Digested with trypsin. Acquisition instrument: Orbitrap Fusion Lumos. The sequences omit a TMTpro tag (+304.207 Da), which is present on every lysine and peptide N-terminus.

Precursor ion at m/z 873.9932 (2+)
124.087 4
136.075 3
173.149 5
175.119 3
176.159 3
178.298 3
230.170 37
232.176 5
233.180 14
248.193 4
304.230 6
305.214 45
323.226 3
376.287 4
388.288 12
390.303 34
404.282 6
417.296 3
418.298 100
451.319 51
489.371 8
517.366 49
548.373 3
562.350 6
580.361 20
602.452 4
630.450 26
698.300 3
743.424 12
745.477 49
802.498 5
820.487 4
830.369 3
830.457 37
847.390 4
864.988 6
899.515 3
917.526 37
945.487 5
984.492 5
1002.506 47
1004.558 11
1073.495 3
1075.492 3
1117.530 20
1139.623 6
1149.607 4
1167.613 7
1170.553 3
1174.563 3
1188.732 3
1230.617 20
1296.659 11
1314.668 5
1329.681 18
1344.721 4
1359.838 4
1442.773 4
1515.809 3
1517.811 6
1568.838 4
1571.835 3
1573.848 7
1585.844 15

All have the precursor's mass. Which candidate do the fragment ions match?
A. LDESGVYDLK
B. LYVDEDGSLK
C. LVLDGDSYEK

The answer is C.

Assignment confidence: secure, 99%
Fragment matches:
* 136.075 = Imm-Y
* 305.214 = whole tag
* 390.303 = a1
* 418.298 = b1
* 451.319 = y1
* 489.371 = a2
* 517.366 = b2
* 562.350 = y2-H2O
* 580.361 = y2
* 602.452 = a3
* 630.450 = b3
* 743.424 = y3
* 745.477 = b4
* 802.498 = b5
* 830.457 = y4
* 864.988 = precursor-H2O++
* 899.515 = b6-H2O
* 917.526 = b6
* 945.487 = y5
* 984.492 = y6-H2O
* 1002.506 = y6
* 1004.558 = b7
* 1117.530 = y7
* 1139.623 = a8
* 1149.607 = b8-H2O
* 1167.613 = b8
* 1230.617 = y8
* 1296.659 = b9
* 1329.681 = y9